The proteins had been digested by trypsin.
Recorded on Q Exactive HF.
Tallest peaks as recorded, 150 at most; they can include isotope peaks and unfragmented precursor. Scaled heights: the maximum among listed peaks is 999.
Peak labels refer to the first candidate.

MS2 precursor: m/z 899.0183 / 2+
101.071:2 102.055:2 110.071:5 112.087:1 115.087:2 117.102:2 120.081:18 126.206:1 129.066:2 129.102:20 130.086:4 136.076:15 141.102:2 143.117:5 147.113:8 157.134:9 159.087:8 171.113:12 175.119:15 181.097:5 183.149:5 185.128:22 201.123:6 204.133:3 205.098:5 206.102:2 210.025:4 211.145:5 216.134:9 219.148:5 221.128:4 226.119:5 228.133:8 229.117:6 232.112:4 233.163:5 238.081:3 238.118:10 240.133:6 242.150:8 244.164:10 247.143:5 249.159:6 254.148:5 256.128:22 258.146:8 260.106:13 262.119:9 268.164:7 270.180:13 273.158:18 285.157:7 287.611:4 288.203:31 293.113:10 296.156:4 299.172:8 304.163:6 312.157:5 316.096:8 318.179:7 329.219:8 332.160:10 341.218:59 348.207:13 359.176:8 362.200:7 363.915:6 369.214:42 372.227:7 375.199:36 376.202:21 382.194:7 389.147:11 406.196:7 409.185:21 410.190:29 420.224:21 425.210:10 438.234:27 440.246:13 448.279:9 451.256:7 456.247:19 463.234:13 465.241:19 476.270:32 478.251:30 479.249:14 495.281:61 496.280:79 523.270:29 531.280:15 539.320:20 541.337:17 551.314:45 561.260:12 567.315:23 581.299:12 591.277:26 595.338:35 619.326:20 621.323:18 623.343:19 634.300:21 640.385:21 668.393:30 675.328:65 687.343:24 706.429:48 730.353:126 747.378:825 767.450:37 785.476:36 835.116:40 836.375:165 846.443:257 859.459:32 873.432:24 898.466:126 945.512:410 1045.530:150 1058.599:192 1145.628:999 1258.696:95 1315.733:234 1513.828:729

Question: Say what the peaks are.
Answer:
  1145.628 y(11)
  747.378 y(7)
  1513.828 y(15)
  945.512 y(9)
  846.443 y(8)
  1315.733 y(13)
  1058.599 y(10)
  730.353 y(7)-NH3
  1258.696 y(12)
  369.214 PTGI internal
  185.128 b(2)
  256.128 PTG internal
  539.320 b(6)
  456.247 PTGIS internal
  175.119 y(1)
  136.076 immonium Y
  171.113 GI internal
  238.118 PTG-H2O internal
  157.134 a(2)
  258.146 GIS internal
  240.133 GIS-H2O internal
  201.123 IS internal
  143.117 GI-CO internal
  112.087 immonium R-NH3

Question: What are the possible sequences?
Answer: {"AIVPTGISIVVPPGTYGR": "99%"}

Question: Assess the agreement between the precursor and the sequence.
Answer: Calculated m/z 899.0171 implies an error of +1.3 ppm.

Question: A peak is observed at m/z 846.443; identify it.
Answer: The annotation at m/z 846.443 is y(8), which stands for the last 8 residues (VPPGTYGR), charge 1+.

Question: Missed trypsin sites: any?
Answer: None present.